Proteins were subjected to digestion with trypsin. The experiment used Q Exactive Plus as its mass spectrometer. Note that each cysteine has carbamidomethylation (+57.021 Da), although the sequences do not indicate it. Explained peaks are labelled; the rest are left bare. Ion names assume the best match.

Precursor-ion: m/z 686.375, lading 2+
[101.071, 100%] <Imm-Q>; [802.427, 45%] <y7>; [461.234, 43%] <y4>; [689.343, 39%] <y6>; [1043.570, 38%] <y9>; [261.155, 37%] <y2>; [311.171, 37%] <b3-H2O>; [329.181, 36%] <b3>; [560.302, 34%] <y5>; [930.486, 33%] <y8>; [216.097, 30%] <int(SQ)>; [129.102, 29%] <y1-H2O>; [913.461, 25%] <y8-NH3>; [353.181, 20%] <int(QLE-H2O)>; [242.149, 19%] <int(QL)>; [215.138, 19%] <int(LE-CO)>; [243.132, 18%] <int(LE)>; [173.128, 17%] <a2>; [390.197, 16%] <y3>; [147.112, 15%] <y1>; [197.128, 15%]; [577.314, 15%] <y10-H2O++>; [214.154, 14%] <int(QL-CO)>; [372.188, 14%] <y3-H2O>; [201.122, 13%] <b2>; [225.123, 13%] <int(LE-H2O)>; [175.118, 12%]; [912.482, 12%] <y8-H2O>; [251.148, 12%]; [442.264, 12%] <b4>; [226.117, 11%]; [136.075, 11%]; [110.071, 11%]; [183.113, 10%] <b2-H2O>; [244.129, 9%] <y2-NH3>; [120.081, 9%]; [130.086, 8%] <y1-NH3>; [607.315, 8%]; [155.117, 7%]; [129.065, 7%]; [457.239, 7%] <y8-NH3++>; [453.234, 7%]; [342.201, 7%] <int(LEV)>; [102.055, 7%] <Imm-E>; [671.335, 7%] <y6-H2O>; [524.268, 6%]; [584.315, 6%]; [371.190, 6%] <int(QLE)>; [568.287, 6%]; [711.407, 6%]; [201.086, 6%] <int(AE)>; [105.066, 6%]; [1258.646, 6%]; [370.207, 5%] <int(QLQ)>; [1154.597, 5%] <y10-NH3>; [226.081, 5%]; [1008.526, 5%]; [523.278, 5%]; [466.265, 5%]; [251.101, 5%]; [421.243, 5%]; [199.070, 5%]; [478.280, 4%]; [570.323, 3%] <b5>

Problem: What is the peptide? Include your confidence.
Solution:
  LSQLQLEVAENK, almost certain, 99%

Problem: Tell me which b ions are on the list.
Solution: b2, b3, b4 and b5.

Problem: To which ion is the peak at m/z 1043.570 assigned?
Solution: The ion observed at m/z 1043.570 is y9. It represents the last 9 residues (LQLEVAENK), charge 1+.